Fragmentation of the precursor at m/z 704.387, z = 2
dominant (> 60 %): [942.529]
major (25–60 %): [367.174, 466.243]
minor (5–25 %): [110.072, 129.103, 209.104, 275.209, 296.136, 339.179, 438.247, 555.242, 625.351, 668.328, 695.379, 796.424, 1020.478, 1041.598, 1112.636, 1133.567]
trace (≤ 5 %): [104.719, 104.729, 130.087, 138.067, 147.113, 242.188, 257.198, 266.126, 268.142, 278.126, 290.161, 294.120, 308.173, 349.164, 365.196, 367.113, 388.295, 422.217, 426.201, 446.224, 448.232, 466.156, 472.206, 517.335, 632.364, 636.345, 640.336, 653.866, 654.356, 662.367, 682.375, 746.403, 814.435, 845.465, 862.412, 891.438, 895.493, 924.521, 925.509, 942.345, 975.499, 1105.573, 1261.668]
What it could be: {"TGHAVPVNDEIKK": "very strong"}
Modified residues: none
Explained intensity: 93%
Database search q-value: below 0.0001
From protein: H(2)/formate:CoB-CoM heterodisulfide,ferredoxin reductase subunit C1 (hdrC1, Q6LY39)
Protein positions: 124-136
Measured neutral mass: 1406.759 Da
Residues whose order the peaks leave open: none
Interpreted peaks: 110.07 = immonium H, 129.10 = y1-H2O, 130.09 = y1-NH3, 147.11 = y1, 209.10 = HA internal, 242.19 = IK internal, 257.20 = y2-H2O, 266.13 = GHA internal, 268.14 = a3, 275.21 = y2, 278.13 = b3-H2O, 296.14 = b3, 308.17 = HAV internal, 339.18 = a4, 349.16 = b4-H2O, 365.20 = y6-NH3++, 367.17 = b4, 388.30 = y3, 426.20 = PVND internal, 438.25 = a5, 446.22 = b9++, 448.23 = b5-H2O, 466.24 = b5, 472.21 = NDEI internal, 517.34 = y4, 555.24 = PVNDE internal, 625.35 = y11++, 632.36 = y5, 653.87 = y12++, 662.37 = b7, 668.33 = PVNDEI internal, 695.38 = precursor-H2O++, 746.40 = y6, 845.47 = y7, 891.44 = b9, 924.52 = y8-H2O, 925.51 = y8-NH3, 942.53 = y8, 1020.48 = b10, 1041.60 = y9, 1105.57 = a11, 1112.64 = y10, 1133.57 = b11, 1261.67 = b12

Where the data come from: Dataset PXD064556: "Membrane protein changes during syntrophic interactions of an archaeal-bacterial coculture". Species listed for the study: Nitratidesulfovibrio vulgaris str. Hildenborough and Methanococcus maripaludis S2. Experimental condition: material: whole cells; medium: CCMA medium, anaerobic, 37 °C; time: stationary phase. The protease here was trypsin. Measured on Orbitrap Exploris 480 (HCD).